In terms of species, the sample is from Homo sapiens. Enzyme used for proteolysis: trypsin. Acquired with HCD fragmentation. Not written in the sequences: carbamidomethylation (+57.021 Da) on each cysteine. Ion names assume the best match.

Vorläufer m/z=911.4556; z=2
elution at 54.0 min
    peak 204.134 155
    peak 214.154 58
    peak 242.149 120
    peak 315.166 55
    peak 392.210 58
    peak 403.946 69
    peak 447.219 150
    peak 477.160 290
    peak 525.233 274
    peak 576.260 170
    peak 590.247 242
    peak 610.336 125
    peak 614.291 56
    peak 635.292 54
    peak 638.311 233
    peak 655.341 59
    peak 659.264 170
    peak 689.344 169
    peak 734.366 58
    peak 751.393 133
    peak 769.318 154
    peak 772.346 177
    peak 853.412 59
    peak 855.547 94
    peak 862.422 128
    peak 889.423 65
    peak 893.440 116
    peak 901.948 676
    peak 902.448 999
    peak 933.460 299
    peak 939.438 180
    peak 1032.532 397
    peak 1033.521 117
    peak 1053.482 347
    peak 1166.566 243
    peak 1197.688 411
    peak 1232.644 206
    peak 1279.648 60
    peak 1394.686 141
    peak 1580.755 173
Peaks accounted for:
204.134 → y2+
447.219 → y4+
576.260 → y5+
689.344 → y6+
939.438 → y8+
1053.482 → y9+
1166.566 → y10+
1279.648 → y11+
1394.686 → y12+
242.149 → b2+
655.341 → b6+
315.166 → y3-H2O+
525.233 → b5-NH3+
638.311 → b6-NH3+
751.393 → b7-NH3+
214.154 → a2+
901.948 → precursor-H2O++
902.448 → precursor-NH3++
Assignment: QLGQDLLNSYIENEGK isolated at M+1 - 0.90
Molecular formula: C78H125N21O29 | Intensity explained: 55% | Bonds covered: 10 of 15 | From protein: Heat shock 70 kDa protein 4L (HSPA4L, O95757) | Species: Homo sapiens | Precursor neutral mass: 1820.897 Da (M+1 peak) | Order not fixed by the main ion series: Q1-L2, G3-Q4, S9-Y10, N13-E14, G15-K16